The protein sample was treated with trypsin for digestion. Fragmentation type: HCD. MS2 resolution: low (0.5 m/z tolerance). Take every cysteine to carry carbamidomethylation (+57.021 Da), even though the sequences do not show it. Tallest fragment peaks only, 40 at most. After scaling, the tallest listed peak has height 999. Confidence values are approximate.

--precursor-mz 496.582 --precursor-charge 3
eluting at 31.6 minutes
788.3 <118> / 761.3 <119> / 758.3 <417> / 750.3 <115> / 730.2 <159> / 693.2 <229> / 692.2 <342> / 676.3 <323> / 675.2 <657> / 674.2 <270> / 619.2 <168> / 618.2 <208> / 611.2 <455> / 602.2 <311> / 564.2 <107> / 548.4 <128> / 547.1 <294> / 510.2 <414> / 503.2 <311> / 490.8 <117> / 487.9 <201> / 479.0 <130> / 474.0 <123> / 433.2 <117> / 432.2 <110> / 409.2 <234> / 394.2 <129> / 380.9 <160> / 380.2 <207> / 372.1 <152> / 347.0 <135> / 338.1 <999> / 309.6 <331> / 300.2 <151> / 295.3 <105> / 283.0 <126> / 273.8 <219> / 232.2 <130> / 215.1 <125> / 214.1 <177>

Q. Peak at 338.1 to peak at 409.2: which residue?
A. Here the gap is 71.1, a match for alanine (A) with its residue mass of 71.0.

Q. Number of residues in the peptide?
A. 12 residues in total.

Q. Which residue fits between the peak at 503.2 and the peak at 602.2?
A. The separation is 99.0, consistent with valine (V) at residue mass 99.1.

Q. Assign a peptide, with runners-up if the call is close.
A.
1) KQDMVQFTTAYR	firm, 99%

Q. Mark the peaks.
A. y2+ 338.1, b3+ 372.1, y3+ 409.2, precursor-H2O+++ 490.8, b4+ 503.2, y4+ 510.2, b5+ 602.2, y5+ 611.2, b6+ 730.2, y6+ 758.3